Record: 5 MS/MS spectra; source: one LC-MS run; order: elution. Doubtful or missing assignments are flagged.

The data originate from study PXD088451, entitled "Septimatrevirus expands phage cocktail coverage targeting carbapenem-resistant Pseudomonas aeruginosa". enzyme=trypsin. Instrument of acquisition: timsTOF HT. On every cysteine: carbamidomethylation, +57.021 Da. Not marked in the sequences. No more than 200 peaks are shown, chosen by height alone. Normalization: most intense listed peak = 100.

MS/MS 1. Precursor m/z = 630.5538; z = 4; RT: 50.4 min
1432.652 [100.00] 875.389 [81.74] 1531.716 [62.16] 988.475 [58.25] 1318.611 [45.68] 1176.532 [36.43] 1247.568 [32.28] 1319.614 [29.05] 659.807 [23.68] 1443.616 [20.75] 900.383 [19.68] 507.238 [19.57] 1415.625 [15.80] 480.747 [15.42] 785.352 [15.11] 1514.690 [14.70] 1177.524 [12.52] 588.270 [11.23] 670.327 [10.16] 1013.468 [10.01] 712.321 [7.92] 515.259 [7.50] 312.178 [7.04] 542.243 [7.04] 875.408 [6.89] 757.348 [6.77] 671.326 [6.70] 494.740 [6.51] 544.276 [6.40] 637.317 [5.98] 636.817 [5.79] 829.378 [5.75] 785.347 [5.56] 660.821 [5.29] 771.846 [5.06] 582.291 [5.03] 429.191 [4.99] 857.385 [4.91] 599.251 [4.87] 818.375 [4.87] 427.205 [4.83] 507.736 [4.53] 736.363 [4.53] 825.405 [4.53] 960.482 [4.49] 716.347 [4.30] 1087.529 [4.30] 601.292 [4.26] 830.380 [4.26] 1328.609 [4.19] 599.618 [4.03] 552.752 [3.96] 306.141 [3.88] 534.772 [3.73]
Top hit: YLTHSSEGIVNAAYLN(+0.98)DKDDHR, probability 99%
Modifications: deamidation on N16
Neutral mass: 2518.186 Da
Ions assigned: 312.178 is y2+, 427.205 is y3+, 670.327 is y5+, 785.352 is y6+, 900.383 is y7+, 1013.468 is y8+, 507.238 is y8++, 1176.532 is y9+, 1247.568 is y10+, 1318.611 is y11+, 659.807 is y11++, 1432.652 is y12+, 1531.716 is y13+, 515.259 is b4+, 818.375 is b7+, 875.389 is b8+, 988.475 is b9+, 494.740 is b9++, 1087.529 is b10+, 544.276 is b10++, 601.292 is b11++, 636.817 is b12++, 1415.625 is y12-NH3+, 1514.690 is y13-NH3+, 757.348 is y13-H2O++, 857.385 is b8-H2O+, 429.191 is b8-H2O++, 960.482 is a9+, 507.736 is y8++ 13C, 637.317 is b12++ 13C, 671.326 is y5+ 13C, 1319.614 is y11+ 13C

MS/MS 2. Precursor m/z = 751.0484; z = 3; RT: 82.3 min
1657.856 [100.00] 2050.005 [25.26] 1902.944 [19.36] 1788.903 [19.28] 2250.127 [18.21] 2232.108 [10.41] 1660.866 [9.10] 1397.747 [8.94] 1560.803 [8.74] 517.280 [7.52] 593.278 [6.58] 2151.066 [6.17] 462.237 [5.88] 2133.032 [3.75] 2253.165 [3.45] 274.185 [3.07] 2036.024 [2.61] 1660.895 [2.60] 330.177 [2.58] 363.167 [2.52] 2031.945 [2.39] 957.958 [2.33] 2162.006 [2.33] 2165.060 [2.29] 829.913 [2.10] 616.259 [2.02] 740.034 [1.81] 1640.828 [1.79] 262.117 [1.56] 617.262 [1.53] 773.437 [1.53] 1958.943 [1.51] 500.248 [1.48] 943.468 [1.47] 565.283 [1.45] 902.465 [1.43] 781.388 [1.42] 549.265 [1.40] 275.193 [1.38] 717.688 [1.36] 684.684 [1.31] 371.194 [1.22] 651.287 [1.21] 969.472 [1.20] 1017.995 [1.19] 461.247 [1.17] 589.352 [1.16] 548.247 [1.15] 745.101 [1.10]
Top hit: VTFNMPYGPEVIREDLDVR picked at isotope +1, probability 99%
Modifications: none
From protein: Phage protein (A0A6M4B7D8)
Neutral mass: 2250.123 Da (M+1 peak)
Ions assigned: 274.185 is y2+, 902.465 is y7+, 1397.747 is y12+, 1560.803 is y13+, 1657.856 is y14+, 1788.903 is y15+, 1902.944 is y16+, 2050.005 is y17+, 2151.066 is y18+, 717.688 is y18+++, 462.237 is b4+, 593.278 is b5+, 1640.828 is y14-NH3+, 943.468 is y16-NH3++, 2133.032 is y18-H2O+, 330.177 is b3-H2O+, 1958.943 is b17-H2O+, 565.283 is a5+, 2250.127 is precursor+, 363.167 is internal TFN

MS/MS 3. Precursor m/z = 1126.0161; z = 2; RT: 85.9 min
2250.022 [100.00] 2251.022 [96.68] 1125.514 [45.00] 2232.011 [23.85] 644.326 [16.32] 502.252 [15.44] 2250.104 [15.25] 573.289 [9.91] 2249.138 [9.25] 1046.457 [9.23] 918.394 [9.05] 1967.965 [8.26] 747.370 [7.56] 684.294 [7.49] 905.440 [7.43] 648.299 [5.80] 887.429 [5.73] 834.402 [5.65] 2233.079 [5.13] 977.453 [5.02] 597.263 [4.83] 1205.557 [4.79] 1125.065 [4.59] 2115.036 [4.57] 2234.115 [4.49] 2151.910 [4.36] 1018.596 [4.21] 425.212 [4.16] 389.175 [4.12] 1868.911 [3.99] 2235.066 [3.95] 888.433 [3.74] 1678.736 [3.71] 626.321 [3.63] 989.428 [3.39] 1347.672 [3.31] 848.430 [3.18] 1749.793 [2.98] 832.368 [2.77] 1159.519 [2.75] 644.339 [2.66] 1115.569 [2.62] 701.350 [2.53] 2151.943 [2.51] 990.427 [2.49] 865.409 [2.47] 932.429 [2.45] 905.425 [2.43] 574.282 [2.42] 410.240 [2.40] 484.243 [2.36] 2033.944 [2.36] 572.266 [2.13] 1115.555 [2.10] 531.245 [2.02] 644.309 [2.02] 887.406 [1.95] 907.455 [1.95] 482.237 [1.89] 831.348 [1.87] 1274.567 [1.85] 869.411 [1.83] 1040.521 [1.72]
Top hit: DTTAIAAGFEDLGASFSN(+0.98)GSYR, probability 99%
Modifications: deamidation on N18
Neutral mass: 2250.018 Da
Ions assigned: 425.212 is y3+, 482.237 is y4+, 597.263 is y5+, 684.294 is y6+, 918.394 is y8+, 989.428 is y9+, 1046.457 is y10+, 1274.567 is y12+, 1678.736 is y16+, 1749.793 is y17+, 502.252 is b5+, 573.289 is b6+, 644.326 is b7+, 701.350 is b8+, 977.453 is b10+, 1205.557 is b12+, 484.243 is b5-H2O+, 626.321 is b7-H2O+, 2251.022 is precursor+, 990.427 is y9+ 13C

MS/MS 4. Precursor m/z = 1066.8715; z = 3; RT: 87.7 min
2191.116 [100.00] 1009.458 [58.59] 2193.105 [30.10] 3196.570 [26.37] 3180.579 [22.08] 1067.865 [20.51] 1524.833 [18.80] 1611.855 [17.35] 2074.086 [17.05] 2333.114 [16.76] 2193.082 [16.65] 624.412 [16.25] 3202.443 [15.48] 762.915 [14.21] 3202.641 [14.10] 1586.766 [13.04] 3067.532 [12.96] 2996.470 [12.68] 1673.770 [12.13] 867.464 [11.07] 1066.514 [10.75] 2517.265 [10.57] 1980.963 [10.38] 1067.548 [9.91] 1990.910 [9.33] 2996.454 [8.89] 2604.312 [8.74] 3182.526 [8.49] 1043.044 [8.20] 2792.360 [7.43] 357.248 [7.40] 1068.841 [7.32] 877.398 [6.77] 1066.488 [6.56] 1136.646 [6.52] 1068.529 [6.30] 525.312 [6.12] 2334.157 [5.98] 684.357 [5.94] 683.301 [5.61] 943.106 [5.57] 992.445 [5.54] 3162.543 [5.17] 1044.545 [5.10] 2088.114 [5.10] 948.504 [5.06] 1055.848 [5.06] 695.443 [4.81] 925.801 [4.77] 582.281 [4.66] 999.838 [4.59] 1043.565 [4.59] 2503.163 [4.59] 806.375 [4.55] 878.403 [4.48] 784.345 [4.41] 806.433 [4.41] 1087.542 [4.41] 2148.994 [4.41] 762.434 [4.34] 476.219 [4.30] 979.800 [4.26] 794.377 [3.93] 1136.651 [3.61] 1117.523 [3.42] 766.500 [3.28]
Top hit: QDGPALETSFANAGQVSPGYASPWAAPGIPLK picked at isotope +1, probability 85%
Modifications: none
Neutral mass: 3197.593 Da (M+1 peak)
Ions assigned: 357.248 is y3+, 624.412 is y6+, 695.443 is y7+, 525.312 is y10++, 1136.646 is y11+, 1524.833 is y15+, 762.915 is y15++, 1611.855 is y16+, 806.433 is y16++, 948.504 is y19++, 582.281 is b6+, 1117.523 is b11+, 1586.766 is b16+, 1673.770 is b17+, 1990.910 is b20+, 2148.994 is b22+, 2503.163 is b25+, 794.377 is b8-H2O+

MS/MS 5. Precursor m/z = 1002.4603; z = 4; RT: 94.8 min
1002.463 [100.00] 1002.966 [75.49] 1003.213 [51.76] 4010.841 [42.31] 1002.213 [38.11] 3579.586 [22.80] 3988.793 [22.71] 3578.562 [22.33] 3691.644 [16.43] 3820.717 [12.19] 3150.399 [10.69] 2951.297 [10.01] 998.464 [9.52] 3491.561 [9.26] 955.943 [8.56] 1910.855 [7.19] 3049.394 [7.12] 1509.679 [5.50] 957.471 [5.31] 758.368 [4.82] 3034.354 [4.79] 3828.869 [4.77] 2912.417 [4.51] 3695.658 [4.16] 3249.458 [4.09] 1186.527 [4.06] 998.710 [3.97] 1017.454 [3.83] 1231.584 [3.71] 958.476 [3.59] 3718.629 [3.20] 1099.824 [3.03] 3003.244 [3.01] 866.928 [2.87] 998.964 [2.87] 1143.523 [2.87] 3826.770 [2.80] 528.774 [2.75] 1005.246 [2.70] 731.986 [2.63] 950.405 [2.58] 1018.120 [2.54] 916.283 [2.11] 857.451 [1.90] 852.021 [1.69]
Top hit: VSQISNEAFENDN(+0.98)HQFEFHPSFDMVVTYNQYIR, probability 10%; else VSQISNEAFEN(+0.98)DNHQFEFHPSFDMVVTYNQYIR, probability 10%; else VSQISNEAFENDNHQFEFHPSFDMVVTYNQYIR picked at isotope +1, probability 5%
Neutral mass: 4005.812 Da
Ions assigned, assuming the first: 957.471 is y7+, 528.774 is y8++, 866.928 is y14++, 3249.458 is y26+, 3820.717 is y31+, 1910.855 is y31++, 758.368 is b7+, 1186.527 is b20++, 2951.297 is b25+, 1017.454 is b26+++, 1143.523 is b29+++, 1002.463 is precursor++++, 958.476 is y7+ 13C